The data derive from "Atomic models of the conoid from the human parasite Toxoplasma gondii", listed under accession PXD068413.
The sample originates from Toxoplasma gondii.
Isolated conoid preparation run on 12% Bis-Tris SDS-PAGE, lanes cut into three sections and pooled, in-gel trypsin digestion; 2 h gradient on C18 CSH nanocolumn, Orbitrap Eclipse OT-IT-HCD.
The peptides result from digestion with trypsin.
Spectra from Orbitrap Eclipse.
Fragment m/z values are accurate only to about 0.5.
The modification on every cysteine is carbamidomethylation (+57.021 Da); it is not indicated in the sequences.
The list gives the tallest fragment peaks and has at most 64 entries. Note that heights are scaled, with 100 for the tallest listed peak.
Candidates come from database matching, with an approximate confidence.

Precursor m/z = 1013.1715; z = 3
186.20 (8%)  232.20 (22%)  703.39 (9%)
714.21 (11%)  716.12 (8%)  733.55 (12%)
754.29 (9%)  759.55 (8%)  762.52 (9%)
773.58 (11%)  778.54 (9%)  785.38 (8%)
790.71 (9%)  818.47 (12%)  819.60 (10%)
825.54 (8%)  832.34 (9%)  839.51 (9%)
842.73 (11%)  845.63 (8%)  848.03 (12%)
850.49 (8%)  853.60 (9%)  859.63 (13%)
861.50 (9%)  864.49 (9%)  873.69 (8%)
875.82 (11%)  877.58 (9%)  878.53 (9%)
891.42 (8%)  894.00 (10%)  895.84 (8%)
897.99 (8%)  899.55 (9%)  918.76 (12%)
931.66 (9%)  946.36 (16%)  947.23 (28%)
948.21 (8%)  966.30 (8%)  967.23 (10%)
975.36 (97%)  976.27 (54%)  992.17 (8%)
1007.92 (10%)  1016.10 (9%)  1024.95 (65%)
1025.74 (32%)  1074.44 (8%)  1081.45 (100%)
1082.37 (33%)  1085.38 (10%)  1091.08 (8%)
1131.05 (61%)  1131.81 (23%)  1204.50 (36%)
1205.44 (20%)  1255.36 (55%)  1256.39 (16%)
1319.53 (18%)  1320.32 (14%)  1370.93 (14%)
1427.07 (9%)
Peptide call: GQNTETFVLVGGGAAAATAAETLRAEGFDGR (prob. 0.90)
Mods: none; Elemental formula: C129H205N39O46; Precursor mass error: +0.8 ppm; Bond coverage: 10 of 30; From protein: Pyridine nucleotide-disulfide oxidoreductase domain-containing protein (TGME49_207620, A0A125YZL8); Residues: 230-260
Identified fragments: 186.20 b2; 232.20 y2; 754.29 y24³⁺; 818.47 y16²⁺; 877.58 b8; 946.36 y20²⁺; 975.36 y21²⁺; 1024.95 y22²⁺; 1081.45 y23²⁺; 1131.05 y24²⁺; 1204.50 y25²⁺; 1319.53 y27²⁺; 1427.07 y29²⁺